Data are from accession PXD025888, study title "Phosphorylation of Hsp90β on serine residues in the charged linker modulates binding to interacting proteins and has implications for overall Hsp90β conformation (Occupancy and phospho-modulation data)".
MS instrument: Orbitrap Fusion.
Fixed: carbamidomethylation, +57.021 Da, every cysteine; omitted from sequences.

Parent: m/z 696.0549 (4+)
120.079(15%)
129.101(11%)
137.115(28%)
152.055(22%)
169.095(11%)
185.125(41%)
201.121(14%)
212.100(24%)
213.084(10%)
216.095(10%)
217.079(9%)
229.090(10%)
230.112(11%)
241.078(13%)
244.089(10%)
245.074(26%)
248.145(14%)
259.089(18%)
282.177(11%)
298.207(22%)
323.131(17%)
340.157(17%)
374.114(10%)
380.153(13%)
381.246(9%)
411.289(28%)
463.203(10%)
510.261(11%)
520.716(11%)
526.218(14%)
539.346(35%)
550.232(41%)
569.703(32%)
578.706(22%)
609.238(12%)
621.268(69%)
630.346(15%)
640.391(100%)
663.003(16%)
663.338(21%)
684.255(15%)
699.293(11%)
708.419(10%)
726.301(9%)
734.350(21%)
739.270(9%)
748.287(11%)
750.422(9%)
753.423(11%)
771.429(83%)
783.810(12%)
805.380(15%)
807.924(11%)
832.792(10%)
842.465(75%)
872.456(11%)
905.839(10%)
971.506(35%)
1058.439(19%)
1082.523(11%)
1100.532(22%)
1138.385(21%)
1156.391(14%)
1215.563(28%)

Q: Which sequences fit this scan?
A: EK[Label:13C(6)15N(2)]DS[Phospho]PHMQDPNQADEEAMTQIIR[Label:13C(6)15N(4)] [confident, 99%]

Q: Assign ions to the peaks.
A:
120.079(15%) [none]
129.101(11%) [none]
137.115(28%) [none]
152.055(22%) [none]
169.095(11%) [none]
185.125(41%) [y1]
201.121(14%) [none]
212.100(24%) [int(PN)]
213.084(10%) [int(DP)]
216.095(10%) [int(QD-CO)]
217.079(9%) [int(DE-CO)]
229.090(10%) [none]
230.112(11%) [int(TQ)]
241.078(13%) [int(EE-H2O)]
244.089(10%) [int(QD)]
245.074(26%) [int(DE)]
248.145(14%) [b2-H2O]
259.089(18%) [int(EE)]
282.177(11%) [none]
298.207(22%) [y2]
323.131(17%) [none]
340.157(17%) [int(PNQ)]
374.114(10%) [int(DEE)]
380.153(13%) [none]
381.246(9%) [none]
411.289(28%) [y3]
463.203(10%) [none]
510.261(11%) [none]
520.716(11%) [none]
526.218(14%) [int(PNQAD)]
539.346(35%) [y4]
550.232(41%) [none]
569.703(32%) [b9-H2O++]
578.706(22%) [b9++]
609.238(12%) [int(PHMQD)]
621.268(69%) [none]
630.346(15%) [none]
640.391(100%) [y5]
663.003(16%) [none]
663.338(21%) [none]
684.255(15%) [b11++]
699.293(11%) [b12-H3PO4++]
708.419(10%) [none]
726.301(9%) [none]
734.350(21%) [none]
739.270(9%) [b12-H2O++]
748.287(11%) [b12++]
750.422(9%) [none]
753.423(11%) [y6-H2O]
771.429(83%) [y6]
783.810(12%) [b13++]
805.380(15%) [none]
807.924(11%) [none]
832.792(10%) [b14-NH3++]
842.465(75%) [y7]
872.456(11%) [none]
905.839(10%) [b15++]
971.506(35%) [y8]
1058.439(19%) [b9-H3PO4]
1082.523(11%) [y9-H2O]
1100.532(22%) [y9]
1138.385(21%) [b9-H2O]
1156.391(14%) [b9]
1215.563(28%) [y10]

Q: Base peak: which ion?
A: It is y5 at m/z 640.391: the last 5 residues (TQIIR), charge 1+.